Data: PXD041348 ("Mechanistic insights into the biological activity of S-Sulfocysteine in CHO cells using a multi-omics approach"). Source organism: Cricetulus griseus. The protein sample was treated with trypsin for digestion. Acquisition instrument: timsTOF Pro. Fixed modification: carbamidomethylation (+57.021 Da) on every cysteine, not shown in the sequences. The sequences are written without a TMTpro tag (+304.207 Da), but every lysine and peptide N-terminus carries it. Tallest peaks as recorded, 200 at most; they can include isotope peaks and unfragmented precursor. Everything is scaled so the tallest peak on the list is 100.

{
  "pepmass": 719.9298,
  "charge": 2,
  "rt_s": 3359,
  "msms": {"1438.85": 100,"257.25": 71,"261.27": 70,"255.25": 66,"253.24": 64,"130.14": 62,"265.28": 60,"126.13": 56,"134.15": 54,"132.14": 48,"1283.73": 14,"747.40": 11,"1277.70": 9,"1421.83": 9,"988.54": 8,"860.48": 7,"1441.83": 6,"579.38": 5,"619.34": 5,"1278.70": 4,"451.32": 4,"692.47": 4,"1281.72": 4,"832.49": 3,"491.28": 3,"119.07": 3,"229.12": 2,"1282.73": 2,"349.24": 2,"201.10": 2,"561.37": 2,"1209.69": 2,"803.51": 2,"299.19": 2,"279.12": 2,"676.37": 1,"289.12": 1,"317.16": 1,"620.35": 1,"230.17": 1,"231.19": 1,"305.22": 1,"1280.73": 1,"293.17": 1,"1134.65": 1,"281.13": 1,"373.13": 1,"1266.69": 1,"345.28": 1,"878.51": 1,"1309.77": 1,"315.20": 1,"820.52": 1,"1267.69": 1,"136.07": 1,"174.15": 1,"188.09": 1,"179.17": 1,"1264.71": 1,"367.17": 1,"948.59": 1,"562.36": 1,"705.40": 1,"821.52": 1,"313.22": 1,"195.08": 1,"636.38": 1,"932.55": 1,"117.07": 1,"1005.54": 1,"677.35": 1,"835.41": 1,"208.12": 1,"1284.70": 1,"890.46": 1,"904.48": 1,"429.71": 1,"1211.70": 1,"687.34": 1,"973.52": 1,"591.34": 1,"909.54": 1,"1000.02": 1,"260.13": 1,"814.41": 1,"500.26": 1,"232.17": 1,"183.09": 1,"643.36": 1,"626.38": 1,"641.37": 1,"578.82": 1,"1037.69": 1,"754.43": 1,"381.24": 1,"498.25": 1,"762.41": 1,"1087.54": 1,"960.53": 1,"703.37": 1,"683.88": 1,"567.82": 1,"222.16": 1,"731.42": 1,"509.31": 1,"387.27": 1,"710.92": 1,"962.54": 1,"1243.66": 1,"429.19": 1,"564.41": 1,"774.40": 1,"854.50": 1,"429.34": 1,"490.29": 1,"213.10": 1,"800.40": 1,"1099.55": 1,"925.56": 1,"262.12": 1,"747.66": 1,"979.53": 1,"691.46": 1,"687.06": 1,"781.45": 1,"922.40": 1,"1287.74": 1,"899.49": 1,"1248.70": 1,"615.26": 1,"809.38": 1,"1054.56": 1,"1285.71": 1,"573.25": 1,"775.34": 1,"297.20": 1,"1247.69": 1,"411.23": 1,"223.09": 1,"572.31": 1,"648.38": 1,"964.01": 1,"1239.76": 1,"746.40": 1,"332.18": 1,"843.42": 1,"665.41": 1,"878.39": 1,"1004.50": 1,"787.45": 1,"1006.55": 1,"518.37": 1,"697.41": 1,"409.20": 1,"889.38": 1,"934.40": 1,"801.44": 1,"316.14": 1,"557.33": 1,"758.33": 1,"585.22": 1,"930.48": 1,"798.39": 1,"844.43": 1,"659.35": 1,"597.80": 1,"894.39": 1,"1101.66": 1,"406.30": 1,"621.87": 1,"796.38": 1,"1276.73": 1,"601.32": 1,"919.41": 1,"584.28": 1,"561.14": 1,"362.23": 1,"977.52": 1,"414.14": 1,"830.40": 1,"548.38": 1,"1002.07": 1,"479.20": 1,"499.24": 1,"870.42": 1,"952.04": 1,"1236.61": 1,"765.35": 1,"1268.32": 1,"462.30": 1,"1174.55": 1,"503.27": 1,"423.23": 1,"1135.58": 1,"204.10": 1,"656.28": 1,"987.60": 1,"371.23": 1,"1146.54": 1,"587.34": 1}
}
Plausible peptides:
#1 GEQQIQK, probability 90%
Modified residues: only the fixed ones; Chemical formula: C50[13C]14H109N13[15N]4O19; Cleavages seen: 5 of 6
Ion assignments: 126.13 reporter; 130.14 reporter; 132.14 reporter; 134.15 reporter; 305.22 cleaved tag; 451.32 y1; 491.28 b2; 579.38 y2; 591.34 a3; 619.34 b3; 692.47 y3; 710.92 precursor-H2O++; 747.40 b4; 820.52 y4; 821.52 y4 M+1; 832.49 a5; 860.48 b5; 948.59 y5; 988.54 b6; 1438.85 precursor